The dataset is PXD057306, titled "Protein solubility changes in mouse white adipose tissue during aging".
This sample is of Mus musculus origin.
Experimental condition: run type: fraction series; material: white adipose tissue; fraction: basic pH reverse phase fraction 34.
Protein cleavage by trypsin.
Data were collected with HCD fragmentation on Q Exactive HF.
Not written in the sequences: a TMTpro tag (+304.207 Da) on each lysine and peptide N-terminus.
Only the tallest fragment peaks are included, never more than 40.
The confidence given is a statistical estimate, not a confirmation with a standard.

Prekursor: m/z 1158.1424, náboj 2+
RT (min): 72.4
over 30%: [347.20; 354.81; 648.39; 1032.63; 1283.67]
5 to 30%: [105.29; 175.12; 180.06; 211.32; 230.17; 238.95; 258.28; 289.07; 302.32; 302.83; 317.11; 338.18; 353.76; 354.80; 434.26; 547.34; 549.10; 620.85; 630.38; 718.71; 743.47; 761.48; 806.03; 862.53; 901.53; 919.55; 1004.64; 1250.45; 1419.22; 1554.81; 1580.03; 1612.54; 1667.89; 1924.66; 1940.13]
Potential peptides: {"ELTITGLPPAVTVAEGDTAR": "90%"}
Modifications: only the fixed ones
Molecular formula: C95[13C]7H172N24[15N]2O34
Precursor mass error: -0.1 ppm
Matched intensity: 61%
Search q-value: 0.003
From protein: Papilin (Papln, Q9EPX2)
Residues: 1132-1151
Protein's organism: Mus musculus
Observed mass: 2314.270 Da
Residues the ladder does not order: P8-D17, T18-A19
What each peak is: 1283.67 y13, 648.39 b3, 347.20 y3, 1032.63 b7, 434.26 b1, 547.34 b2, 175.12 y1, 862.53 b5, 919.55 b6, 1554.81 y16, 901.53 b6-H2O, 1004.64 a7, 630.38 b3-H2O, 761.48 b4, 743.47 b4-H2O, 1667.89 y17